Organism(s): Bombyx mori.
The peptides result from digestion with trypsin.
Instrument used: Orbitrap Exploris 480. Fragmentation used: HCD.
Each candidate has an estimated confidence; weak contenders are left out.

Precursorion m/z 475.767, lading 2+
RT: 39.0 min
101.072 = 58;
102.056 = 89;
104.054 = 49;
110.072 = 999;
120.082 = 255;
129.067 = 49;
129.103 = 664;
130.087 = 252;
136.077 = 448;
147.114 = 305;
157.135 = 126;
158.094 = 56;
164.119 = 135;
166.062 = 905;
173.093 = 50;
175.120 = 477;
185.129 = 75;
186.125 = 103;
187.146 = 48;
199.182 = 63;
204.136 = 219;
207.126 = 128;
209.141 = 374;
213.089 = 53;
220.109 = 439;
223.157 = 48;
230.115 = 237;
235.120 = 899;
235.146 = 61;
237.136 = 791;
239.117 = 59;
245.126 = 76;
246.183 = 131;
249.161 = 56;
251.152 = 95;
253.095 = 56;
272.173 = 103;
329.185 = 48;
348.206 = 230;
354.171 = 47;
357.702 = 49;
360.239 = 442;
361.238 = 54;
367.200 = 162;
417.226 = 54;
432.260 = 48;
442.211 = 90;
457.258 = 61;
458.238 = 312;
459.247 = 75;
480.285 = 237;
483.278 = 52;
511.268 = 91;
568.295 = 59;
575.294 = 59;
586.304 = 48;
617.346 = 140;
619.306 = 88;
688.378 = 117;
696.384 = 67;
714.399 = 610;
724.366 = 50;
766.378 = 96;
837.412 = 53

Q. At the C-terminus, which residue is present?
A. K, that is, lysine.

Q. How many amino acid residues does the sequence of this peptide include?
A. The peptide is 8 residues long.

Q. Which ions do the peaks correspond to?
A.
147.11,y1
204.14,y2
367.20,y3
480.29,y4
617.35,y5
714.40,y6
357.70,y6 2+
237.14,b2
129.10,y1-H2O
130.09,y1-NH3
186.13,y2-H2O
209.14,a2
348.21,PHL internal
511.27,PHLY internal
568.30,PHLYG internal
110.07,imm. H
136.08,imm. Y

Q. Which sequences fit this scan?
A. VHPHLYGK (firm, 99%)

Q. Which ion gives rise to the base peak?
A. Peak m/z 110.072 -> imm. H: the immonium ion of histidine.